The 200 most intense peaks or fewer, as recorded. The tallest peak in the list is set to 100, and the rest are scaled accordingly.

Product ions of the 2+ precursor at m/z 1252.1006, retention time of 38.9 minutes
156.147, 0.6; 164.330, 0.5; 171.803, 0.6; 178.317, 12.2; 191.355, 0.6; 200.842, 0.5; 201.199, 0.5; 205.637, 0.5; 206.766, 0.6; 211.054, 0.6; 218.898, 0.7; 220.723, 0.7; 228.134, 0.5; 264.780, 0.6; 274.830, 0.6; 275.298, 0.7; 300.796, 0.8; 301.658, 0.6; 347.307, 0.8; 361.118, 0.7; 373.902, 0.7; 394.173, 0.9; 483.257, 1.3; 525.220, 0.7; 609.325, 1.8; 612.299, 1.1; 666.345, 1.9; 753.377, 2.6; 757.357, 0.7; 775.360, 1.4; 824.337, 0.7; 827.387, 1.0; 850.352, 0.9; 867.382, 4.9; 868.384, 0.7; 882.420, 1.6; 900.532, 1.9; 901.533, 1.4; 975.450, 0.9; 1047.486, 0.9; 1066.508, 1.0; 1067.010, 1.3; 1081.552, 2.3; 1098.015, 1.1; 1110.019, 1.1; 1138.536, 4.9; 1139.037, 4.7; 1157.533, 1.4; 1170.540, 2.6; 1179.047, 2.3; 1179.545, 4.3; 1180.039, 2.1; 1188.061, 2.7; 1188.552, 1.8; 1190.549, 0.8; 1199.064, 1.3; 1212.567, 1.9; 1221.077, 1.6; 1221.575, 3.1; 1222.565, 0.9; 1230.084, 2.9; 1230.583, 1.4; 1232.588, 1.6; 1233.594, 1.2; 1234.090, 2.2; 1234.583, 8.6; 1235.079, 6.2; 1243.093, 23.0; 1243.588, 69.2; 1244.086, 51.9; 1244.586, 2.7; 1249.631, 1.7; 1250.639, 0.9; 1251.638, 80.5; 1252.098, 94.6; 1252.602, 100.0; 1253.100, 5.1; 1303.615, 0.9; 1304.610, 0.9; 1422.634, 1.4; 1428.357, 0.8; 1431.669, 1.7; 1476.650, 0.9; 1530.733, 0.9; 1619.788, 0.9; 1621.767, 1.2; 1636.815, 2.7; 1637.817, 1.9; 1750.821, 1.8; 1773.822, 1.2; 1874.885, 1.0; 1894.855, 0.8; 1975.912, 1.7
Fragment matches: 228.134 = b2; 609.325 = y5; 612.299 = b7-NH3; 666.345 = y6; 753.377 = y7; 757.357 = y14-NH3^2+; 827.387 = b9-H2O; 882.420 = y8; 1066.508 = y20^2+; 1067.010 = y20^2+ isotope; 1081.552 = y10; 1110.019 = y21^2+; 1138.536 = y22^2+; 1139.037 = y22^2+ isotope; 1170.540 = b23-NH3^2+; 1179.047 = b23^2+; 1179.545 = y23-NH3^2+; 1180.039 = y23-NH3^2+ isotope; 1188.061 = y23^2+; 1188.552 = y23^2+ isotope; 1232.588 = y11; 1233.594 = y11 isotope; 1243.093 = precursor-H2O^2+; 1243.588 = precursor-NH3^2+; 1244.086 = precursor-NH3^2+ isotope; 1244.586 = precursor-NH3^2+ 2nd isotope; 1252.098 = precursor^2+; 1252.602 = precursor^2+ isotope; 1253.100 = precursor^2+ 2nd isotope; 1303.615 = y12; 1304.610 = y12 isotope; 1422.634 = b14; 1431.669 = y13; 1476.650 = b15-NH3; 1530.733 = y14; 1621.767 = b16; 1750.821 = b17; 1773.822 = y16; 1874.885 = y17; 1894.855 = b19; 1975.912 = y18
Peptide call: QVGSGVTTDQVQAEAKESGPTTYK with a sodium ion in place of a proton (+21.982 Da); the site is not settled
Confidence: 0.90
Precursor neutral mass: 2502.187 Da

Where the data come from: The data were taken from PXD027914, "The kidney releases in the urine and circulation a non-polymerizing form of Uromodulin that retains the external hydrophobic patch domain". Species sampled: Homo sapiens. Experimental condition: method: Orbitrap Fusion Lumos, trypsin digest, EThcD. Enzymatic digestion was performed using trypsin. Acquired with HCD fragmentation.